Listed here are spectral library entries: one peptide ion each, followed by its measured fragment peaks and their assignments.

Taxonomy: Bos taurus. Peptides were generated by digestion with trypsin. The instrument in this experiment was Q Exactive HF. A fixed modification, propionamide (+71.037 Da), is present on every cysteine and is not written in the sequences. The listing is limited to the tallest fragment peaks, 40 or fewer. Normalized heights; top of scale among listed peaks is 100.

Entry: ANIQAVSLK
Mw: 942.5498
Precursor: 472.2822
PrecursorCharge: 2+
mz: [86.097, 186.087, 72.081, 517.333, 147.112, 129.102, 212.969, 645.392, 70.065, 347.226, 84.081, 136.075, 254.149, 169.060, 185.164, 130.086, 299.170, 120.080, 628.361, 141.065, 110.071, 446.292, 758.469, 200.139, 101.071, 102.055, 197.128, 143.118, 158.091, 215.138, 171.113, 84.045, 74.060, 422.762, 303.567, 216.096, 242.149, 437.236, 488.300, 201.122]
I: [100, 73, 48, 34, 33, 26, 25, 24, 24, 23, 20, 19, 18, 13, 13, 13, 13, 13, 13, 10, 10, 9, 9, 9, 9, 8, 8, 8, 7, 7, 7, 7, 7, 7, 6, 6, 6, 6, 6, 6]
assignment: ["imm L/I", "b2", "imm V", "y5", "y1", "y1-H2O", null, "y6", null, "y3", "imm K-NH3", null, null, "b2-NH3", null, "y1-NH3", "b3", null, "y6-NH3", null, null, "y4", "y7", null, "imm Q", null, null, "int(AV-CO)", "a2", "y4-NH3++", "int(AV)", "imm Q-NH3", null, null, null, null, "int(IQ)", null, null, "int(SL)"]
Confidence: 0.99

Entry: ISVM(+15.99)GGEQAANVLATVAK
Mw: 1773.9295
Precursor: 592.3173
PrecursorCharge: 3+
mz: [602.387, 815.498, 489.302, 818.369, 447.227, 701.454, 218.150, 159.091, 445.207, 418.266, 886.537, 409.688, 889.409, 366.177, 643.391, 690.312, 282.181, 515.328, 129.102, 707.337, 147.113, 186.088, 201.123, 317.217, 267.108, 186.124, 175.119, 465.247, 136.076, 1074.485, 829.475, 957.573, 800.359, 264.142, 354.178, 173.128, 345.660, 869.511, 962.464, 263.139]
I: [100, 60, 55, 37, 31, 28, 25, 25, 24, 23, 22, 21, 20, 20, 19, 18, 17, 17, 17, 16, 16, 16, 16, 14, 13, 12, 12, 12, 11, 11, 11, 11, 10, 10, 10, 10, 10, 10, 9, 9]
assignment: ["y6", "y8", "y5", "b8", "b4", "y7", "y2", null, null, "y4", "y9", null, "b9", null, null, "b7", "b3-H2O", null, "y1-H2O", null, "y1", "int(AN)", "b2", "y3", null, null, null, null, null, "b11", null, "y10", "b8-H2O", null, null, "a2", null, "y9-NH3", null, null]
Confidence: 0.99